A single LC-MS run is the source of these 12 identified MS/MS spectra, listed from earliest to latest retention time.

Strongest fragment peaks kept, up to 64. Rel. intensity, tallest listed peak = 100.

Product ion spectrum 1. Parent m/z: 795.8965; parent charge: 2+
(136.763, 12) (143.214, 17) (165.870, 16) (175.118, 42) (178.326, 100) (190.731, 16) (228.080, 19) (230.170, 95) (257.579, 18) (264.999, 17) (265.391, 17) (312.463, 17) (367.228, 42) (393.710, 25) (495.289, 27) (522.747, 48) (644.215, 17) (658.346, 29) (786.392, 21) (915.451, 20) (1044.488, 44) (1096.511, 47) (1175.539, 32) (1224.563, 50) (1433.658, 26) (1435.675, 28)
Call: [TMT6plex]-HQYQEEMIQR
Reliability: firm, 99%
Error: -2.4 ppm
From protein: OTU domain-containing protein 7B (OTUD7B, Q6GQQ9)
Protein positions: 621-630
Taxon: Homo sapiens
Peak annotations: y1 175.118 | intact tag 230.170 | b1 367.228 | b2 495.289 | b6++ 522.747 | b3 658.346 | b5 915.451 | b6 1044.488 | y8 1096.511 | b7 1175.539 | y9 1224.563

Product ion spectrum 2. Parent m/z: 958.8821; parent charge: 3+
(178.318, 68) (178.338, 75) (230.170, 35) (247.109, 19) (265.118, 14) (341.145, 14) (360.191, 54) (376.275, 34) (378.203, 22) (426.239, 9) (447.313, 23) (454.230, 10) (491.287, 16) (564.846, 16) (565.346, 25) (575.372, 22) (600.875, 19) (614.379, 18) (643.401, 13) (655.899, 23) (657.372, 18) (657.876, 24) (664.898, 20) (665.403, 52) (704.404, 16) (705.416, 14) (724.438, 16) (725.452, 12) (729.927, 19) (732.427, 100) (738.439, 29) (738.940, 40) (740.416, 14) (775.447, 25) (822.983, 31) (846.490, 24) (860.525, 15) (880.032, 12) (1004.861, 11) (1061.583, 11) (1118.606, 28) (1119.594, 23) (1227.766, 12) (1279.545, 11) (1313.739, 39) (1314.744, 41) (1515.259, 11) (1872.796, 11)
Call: [TMT6plex]-NLK[TMT6plex]EQGVTFPAIGSQAAEQAK[TMT6plex]
Reliability: firm, 99%
Error: +0.9 ppm
From protein: Signal transducing adapter molecule 1 (STAM, Q92783)
Protein positions: 134-154
Taxon: Homo sapiens
Peak annotations: intact tag 230.170 | y1 376.275 | int(PAIGS) 426.239 | y2 447.313 | b6++ 564.846 | y3 575.372 | b7++ 614.379 | b8-H2O++ 655.899 | b8++ 664.898 | y4 704.404 | b9-NH3++ 729.927 | b9++ 738.439 | b9++ isotope 738.940 | y5 775.447 | y6 846.490 | y8 1061.583 | y9 1118.606 | b7 1227.766

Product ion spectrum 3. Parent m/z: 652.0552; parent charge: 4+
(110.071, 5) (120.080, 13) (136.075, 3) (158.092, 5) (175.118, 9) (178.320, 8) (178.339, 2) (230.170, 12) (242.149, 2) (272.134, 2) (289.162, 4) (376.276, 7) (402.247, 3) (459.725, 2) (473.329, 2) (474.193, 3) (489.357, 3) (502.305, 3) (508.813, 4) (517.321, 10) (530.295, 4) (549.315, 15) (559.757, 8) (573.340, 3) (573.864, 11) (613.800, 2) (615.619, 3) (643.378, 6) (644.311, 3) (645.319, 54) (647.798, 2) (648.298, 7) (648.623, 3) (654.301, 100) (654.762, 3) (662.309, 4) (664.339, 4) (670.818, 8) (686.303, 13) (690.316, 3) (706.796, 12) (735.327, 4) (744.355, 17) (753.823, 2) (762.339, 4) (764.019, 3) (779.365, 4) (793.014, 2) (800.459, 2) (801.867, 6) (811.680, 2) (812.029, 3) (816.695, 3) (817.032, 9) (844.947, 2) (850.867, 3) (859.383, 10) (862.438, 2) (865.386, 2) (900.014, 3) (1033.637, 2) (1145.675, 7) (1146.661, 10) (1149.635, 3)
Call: [TMT6plex]-GGWDSRDDFNSGFRDDFLGGR
Reliability: firm, 99%
Error: -1.1 ppm
From protein: Eukaryotic translation initiation factor 4H (EIF4H, Q15056)
Protein positions: 146-166
Taxon: Homo sapiens
Peak annotations: immonium F 120.080 | y1-NH3 158.092 | y1 175.118 | intact tag 230.170 | y3-NH3 272.134 | y3 289.162 | y4 402.247 | y8-NH3++ 459.725 | int(DSRD) 474.193 | b3 530.295 | y5 549.315 | b8++ 559.757 | y11++ 613.800 | b4 645.319 | parent-NH3++++ 647.798 | y17+++ 654.301 | y12-NH3++ 662.309 | y6 664.339 | y12++ 670.818 | b16+++ 686.303 | b10++ 690.316 | b17+++ 735.327 | y13++ 744.355 | b12-NH3++ 753.823 | b12++ 762.339 | y7 779.365 | y14++ 801.867 | y15-NH3++ 850.867 | y15++ 859.383

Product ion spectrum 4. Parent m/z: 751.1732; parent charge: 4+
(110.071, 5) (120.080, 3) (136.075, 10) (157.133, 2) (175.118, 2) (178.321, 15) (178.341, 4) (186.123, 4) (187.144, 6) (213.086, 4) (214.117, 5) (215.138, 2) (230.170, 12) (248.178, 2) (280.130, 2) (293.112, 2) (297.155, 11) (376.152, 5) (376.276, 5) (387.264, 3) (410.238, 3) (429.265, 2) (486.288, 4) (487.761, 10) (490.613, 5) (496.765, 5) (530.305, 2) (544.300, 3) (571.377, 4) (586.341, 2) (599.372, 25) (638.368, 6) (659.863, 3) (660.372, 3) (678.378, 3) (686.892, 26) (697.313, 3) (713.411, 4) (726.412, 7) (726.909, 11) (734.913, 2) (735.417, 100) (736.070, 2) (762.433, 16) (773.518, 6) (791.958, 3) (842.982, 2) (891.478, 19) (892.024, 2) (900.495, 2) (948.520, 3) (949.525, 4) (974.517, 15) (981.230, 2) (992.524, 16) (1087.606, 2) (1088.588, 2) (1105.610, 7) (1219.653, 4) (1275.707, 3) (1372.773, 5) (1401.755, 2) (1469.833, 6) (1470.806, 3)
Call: [TMT6plex]-AQGLYETINVTIPPGTQTDQK[TMT6plex]IR
Reliability: firm, 99%
Error: -0.4 ppm
From protein: DnaJ homolog subfamily A member 3, mitochondrial (DNAJA3, Q96EY1)
Protein positions: 365-387
Taxon: Homo sapiens
Peak annotations: immonium Y 136.075 | y1 175.118 | int(NV-CO) 186.123 | int(TI-CO) 187.144 | int(NV) 214.117 | int(TI) 215.138 | intact tag 230.170 | int(YE) 293.112 | y4++ 387.264 | b2 429.265 | b3 486.288 | y11+++ 490.613 | a4 571.377 | b4 599.372 | y9++ 638.368 | y10-NH3++ 678.378 | y10++ 686.892 | y11-H2O++ 726.412 | y11-NH3++ 726.909 | y11++ 735.417 | b5 762.433 | y4 773.518 | y12++ 791.958 | b6 891.478 | y14++ 892.024 | b7-H2O 974.517 | b7 992.524 | b8-H2O 1087.606 | b8-NH3 1088.588 | b8 1105.610 | b9 1219.653 | y10 1372.773 | b11-H2O 1401.755 | y11 1469.833

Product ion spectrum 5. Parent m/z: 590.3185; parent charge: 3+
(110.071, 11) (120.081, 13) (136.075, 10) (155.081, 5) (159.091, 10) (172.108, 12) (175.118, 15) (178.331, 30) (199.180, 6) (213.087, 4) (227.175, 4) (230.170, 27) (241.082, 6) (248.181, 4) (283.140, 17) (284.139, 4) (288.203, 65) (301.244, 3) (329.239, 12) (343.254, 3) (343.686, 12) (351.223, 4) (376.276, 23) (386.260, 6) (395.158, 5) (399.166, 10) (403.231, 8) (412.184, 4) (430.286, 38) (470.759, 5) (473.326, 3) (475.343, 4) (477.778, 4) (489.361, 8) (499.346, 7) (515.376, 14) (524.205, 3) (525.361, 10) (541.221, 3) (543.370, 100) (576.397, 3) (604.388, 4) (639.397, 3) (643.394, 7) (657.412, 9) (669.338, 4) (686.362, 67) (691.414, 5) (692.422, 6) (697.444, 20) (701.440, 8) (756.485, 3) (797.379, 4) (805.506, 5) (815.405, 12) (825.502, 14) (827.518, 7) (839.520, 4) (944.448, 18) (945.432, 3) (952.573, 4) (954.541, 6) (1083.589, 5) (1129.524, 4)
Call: [TMT6plex]-VTLPGQEEPWDIR
Reliability: firm, 99%
Error: -1.2 ppm
From protein: Ubiquitin-related modifier 1 (URM1, Q9BTM9)
Protein positions: 27-39
Taxon: Homo sapiens
Peak annotations: int(PG) 155.081 | immonium W 159.091 | y1 175.118 | intact tag 230.170 | int(PGQ) 283.140 | int(PW) 284.139 | y2 288.203 | a1 301.244 | b1 329.239 | y5++ 343.686 | int(PWD) 399.166 | y3 403.231 | int(PGQE) 412.184 | b2 430.286 | a3 515.376 | b3-H2O 525.361 | b3 543.370 | y5-NH3 669.338 | y5 686.362 | b5 697.444 | y6 815.405 | b6 825.502 | y7 944.448 | b7 954.541 | b8 1083.589 | y9 1129.524

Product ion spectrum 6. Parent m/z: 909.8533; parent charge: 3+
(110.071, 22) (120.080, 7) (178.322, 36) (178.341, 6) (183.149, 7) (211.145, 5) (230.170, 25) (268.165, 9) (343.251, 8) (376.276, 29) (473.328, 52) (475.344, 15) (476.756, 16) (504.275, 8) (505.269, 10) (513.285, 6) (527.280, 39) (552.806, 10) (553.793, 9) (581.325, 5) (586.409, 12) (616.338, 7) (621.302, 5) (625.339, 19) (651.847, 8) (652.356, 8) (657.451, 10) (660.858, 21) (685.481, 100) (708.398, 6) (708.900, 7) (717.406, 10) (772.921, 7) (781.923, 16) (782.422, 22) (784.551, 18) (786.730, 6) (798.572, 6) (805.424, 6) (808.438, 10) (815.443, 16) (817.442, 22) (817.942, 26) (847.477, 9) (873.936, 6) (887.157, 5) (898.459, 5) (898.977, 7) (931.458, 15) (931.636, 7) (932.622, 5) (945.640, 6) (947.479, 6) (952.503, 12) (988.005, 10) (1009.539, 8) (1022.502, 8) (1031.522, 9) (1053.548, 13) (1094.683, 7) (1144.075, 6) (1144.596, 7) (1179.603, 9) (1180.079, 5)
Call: [TMT6plex]-QISQEHTPVALEAYFVPLVK[TMT6plex]
Reliability: firm, 98%
Error: -1.2 ppm
From protein: Serine/threonine-protein phosphatase 2A 65 kDa regulatory subunit A beta isoform (PPP2R1B, P30154)
Protein positions: 126-145
Taxon: Homo sapiens
Peak annotations: immonium H 110.071 | immonium F 120.080 | int(PL-CO) 183.149 | int(PL) 211.145 | intact tag 230.170 | int(PVA) 268.165 | y1 376.276 | y2 475.344 | b6++ 476.756 | b7++ 527.280 | int(PVALEA) 581.325 | b9-H2O++ 616.338 | b9++ 625.339 | b10-H2O++ 651.847 | b10++ 660.858 | y4 685.481 | b11-H2O++ 708.398 | b11-H2O++ isotope 708.900 | b11++ 717.406 | b12-H2O++ 772.921 | b12++ 781.923 | b12++ isotope 782.422 | y5 784.551 | b13-H2O++ 808.438 | b5 815.443 | b13++ 817.442 | b13++ isotope 817.942 | b14++ 898.977 | b6 952.503 | b7 1053.548 | y7 1094.683

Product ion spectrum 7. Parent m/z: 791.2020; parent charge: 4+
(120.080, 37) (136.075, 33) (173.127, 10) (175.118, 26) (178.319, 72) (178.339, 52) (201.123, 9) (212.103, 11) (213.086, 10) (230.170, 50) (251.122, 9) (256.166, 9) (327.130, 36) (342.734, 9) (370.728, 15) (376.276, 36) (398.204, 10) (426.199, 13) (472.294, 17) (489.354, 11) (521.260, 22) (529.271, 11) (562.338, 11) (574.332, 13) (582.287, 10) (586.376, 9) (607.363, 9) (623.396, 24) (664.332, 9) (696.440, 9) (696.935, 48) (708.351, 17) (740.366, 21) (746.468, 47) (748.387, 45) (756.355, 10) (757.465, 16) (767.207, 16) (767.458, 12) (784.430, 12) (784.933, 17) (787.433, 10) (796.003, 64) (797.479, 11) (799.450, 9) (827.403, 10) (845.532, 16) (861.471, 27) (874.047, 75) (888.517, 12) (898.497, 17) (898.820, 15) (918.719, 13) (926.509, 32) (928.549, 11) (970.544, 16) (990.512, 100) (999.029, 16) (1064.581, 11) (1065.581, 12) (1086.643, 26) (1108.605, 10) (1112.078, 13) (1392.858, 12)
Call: [TMT6plex]-GM[Oxidation]SLNLEPDNVGVVVFGNDK[TMT6plex]LIK[TMT6plex]
Reliability: firm, 99%
Error: +0.5 ppm
From protein: ATP synthase F(1) complex subunit alpha, mitochondrial (ATP5F1A, P25705)
Protein positions: 104-126
Taxon: Homo sapiens
Peak annotations: immonium F 120.080 | int(SL-CO) 173.127 | int(SL) 201.123 | int(PD) 213.086 | intact tag 230.170 | int(VGV) 256.166 | int(PDN) 327.130 | y1 376.276 | int(PDNV) 426.199 | y2 489.354 | b3 521.260 | int(PDNVGV) 582.287 | y6-NH3++ 586.376 | y7++ 623.396 | y8++ 696.935 | y9++ 746.468 | b5 748.387 | y10++ 796.003 | y11++ 845.532 | b6 861.471 | y12++ 874.047 | b7-CH4SO 926.509 | b7 990.512 | y16++ 1086.643 | y8 1392.858

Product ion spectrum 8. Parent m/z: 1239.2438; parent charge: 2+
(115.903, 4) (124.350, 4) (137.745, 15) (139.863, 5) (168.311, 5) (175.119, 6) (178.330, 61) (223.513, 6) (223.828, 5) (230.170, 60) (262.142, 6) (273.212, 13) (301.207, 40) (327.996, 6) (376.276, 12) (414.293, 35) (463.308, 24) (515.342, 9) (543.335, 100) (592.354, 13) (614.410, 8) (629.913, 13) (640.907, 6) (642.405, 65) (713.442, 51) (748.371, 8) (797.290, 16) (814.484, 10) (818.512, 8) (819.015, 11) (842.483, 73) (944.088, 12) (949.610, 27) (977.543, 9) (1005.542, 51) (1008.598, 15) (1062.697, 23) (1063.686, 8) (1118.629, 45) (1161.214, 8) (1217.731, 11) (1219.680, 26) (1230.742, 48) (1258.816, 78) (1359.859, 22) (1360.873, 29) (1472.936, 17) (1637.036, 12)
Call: [TMT6plex]-ALEVAEYLTPVLK[TMT6plex]ESK[TMT6plex]
Reliability: firm, 99%
Error: -1.2 ppm
From protein: Ubiquitin-like-conjugating enzyme ATG3 (ATG3, Q9NT62)
Protein positions: 12-27
Taxon: Homo sapiens
Peak annotations: intact tag 230.170 | a1 273.212 | b1 301.207 | y1 376.276 | b2 414.293 | y2 463.308 | a3 515.342 | b3 543.335 | y3 592.354 | a4 614.410 | b4 642.405 | b5 713.442 | a6 814.484 | y10++ 818.512 | y10++ isotope 819.015 | b6 842.483 | y4 949.610 | b7 1005.542 | y5 1062.697 | b8 1118.629 | b9 1219.680 | parent-NH3++ 1230.742 | y7 1258.816 | y8 1359.859 | y8 isotope 1360.873 | y9 1472.936

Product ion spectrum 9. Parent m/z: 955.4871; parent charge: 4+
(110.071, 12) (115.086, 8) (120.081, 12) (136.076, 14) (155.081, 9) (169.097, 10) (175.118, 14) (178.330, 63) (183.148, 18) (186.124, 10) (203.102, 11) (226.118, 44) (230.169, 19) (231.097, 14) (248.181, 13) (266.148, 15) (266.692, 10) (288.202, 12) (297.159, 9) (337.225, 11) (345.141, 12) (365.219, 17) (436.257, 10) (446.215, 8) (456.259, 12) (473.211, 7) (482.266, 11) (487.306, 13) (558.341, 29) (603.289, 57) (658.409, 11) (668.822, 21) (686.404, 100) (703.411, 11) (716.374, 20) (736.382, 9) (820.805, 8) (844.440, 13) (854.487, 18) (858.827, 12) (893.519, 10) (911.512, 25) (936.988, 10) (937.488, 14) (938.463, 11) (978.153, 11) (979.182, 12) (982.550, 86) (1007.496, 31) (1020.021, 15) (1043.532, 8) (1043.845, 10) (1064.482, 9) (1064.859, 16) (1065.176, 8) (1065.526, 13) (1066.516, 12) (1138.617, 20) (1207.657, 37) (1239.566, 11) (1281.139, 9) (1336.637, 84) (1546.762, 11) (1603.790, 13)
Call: [TMT6plex]-GSIAQPAGAPQPQSTC[Carbamidomethyl]PPAVAGPLPTMYQIPEMAR
Reliability: firm, 99%
Error: +1.0 ppm
From protein: Neurogenic locus notch homolog protein 2 (NOTCH2, Q04721)
Protein positions: 2313-2347
Taxon: Homo sapiens
Peak annotations: immonium Y 136.076 | int(GP) 155.081 | int(PA) 169.097 | y1 175.118 | int(QP) 226.118 | intact tag 230.169 | int(PPA) 266.148 | int(PPAV) 365.219 | int(PPAVA) 436.257 | b3 487.306 | b4 558.341 | y5 603.289 | a5 658.409 | y11++ 668.822 | b5 686.404 | y6 716.374 | y7 844.440 | b7 854.487 | b8 911.512 | b9 982.550 | y8 1007.496 | y19++ 1020.021 | b11 1207.657 | y11 1336.637 | y13 1546.762 | y14 1603.790

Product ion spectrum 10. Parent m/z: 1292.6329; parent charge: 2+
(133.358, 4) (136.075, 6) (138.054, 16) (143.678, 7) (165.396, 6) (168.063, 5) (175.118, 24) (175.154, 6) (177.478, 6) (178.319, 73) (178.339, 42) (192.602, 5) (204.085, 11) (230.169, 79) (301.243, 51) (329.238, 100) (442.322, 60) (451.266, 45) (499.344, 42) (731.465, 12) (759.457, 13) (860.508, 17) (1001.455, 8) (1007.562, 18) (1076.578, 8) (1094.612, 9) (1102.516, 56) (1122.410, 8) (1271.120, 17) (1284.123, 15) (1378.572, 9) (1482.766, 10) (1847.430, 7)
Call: [TMT6plex]-VLGPYTFSIC[Carbamidomethyl]DTSNFSDYIR
Reliability: firm, 99%
Error: -0.2 ppm
From protein: Ubiquitin-like modifier-activating enzyme 1 (UBA1, P22314)
Protein positions: 269-288
Taxon: Homo sapiens
Peak annotations: immonium Y 136.075 | y1 175.118 | intact tag 230.169 | a1 301.243 | b1 329.238 | b2 442.322 | y3 451.266 | b3 499.344 | a5 731.465 | b5 759.457 | b6 860.508 | y8 1001.455 | b8 1094.612 | y9 1102.516 | parent-NH3++ 1284.123 | b11 1482.766

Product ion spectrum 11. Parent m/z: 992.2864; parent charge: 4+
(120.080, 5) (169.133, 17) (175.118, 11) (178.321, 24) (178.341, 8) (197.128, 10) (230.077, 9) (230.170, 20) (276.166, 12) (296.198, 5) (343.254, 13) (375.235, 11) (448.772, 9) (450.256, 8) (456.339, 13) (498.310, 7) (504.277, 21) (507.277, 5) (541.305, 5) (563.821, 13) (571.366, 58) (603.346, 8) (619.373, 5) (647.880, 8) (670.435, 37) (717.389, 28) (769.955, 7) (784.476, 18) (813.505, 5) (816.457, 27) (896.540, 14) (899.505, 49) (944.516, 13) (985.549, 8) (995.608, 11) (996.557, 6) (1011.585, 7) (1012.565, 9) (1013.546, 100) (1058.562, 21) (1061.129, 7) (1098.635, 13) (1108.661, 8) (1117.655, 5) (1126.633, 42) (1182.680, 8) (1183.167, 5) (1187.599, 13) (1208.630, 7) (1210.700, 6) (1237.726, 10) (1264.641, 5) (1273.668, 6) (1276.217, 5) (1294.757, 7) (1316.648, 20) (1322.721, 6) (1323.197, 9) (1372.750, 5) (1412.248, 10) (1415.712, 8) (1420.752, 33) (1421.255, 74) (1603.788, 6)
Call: [TMT6plex]-ILDVNDNIPVVENK[TMT6plex]VLEGMVEENQVNVEVTR
Reliability: firm, 99%
Error: -0.5 ppm
From protein: Desmoglein-2 (DSG2, Q14126)
Protein positions: 262-292
Taxon: Homo sapiens
Peak annotations: int(PV-CO) 169.133 | y1 175.118 | int(PV) 197.128 | int(ND) 230.077 | intact tag 230.170 | y2 276.166 | int(PVV) 296.198 | b1 343.254 | y3 375.235 | b2 456.339 | y4 504.277 | b3 571.366 | y5 603.346 | b4 670.435 | y6 717.389 | b5 784.476 | y7 816.457 | int(PVVENK[TMT6plex]) 896.540 | b6 899.505 | y8 944.516 | a7 985.549 | b14++ 1011.585 | b7 1013.546 | y9 1058.562 | b15++ 1061.129 | a8 1098.635 | b16-H2O++ 1108.661 | b16++ 1117.655 | b8 1126.633 | y10 1187.599 | y19++ 1208.630 | b18++ 1210.700 | y20-NH3++ 1264.641 | b19++ 1276.217 | y11 1316.648 | parent+++ 1322.721 | y23-NH3++ 1412.248 | y12 1415.712 | y23++ 1420.752 | y23++ isotope 1421.255 | y14 1603.788

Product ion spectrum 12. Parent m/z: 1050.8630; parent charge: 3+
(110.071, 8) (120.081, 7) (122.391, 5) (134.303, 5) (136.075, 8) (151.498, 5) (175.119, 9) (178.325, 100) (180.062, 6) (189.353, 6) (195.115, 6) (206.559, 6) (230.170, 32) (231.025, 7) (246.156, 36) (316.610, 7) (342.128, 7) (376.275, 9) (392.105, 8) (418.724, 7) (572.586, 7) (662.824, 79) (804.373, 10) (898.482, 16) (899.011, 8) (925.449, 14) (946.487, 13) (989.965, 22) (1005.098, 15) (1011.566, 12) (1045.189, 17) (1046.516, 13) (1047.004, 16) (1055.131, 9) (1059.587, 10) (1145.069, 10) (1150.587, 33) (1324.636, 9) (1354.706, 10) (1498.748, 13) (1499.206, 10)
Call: [TMT6plex]-SFSERFPEDGPELEEILTQLATADAR
Reliability: good, 90%
Error: -1.5 ppm
From protein: Dipeptidyl peptidase 3 (DPP3, Q9NY33)
Protein positions: 699-724
Taxon: Homo sapiens
Peak annotations: immonium F 120.081 | y1 175.119 | intact tag 230.170 | y2 246.156 | int(PED) 342.128 | b5++ 418.724 | b9++ 662.824 | b12++ 804.373 | b14++ 925.449 | y9 946.487 | b15++ 989.965 | parent-NH3+++ 1045.189 | b16++ 1046.516 | y10 1059.587 | b18-NH3++ 1145.069 | b9 1324.636

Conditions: The sample analysed here came from Homo sapiens. Protease used: trypsin. Recorded with HCD fragmentation (instrument: Orbitrap Fusion Lumos).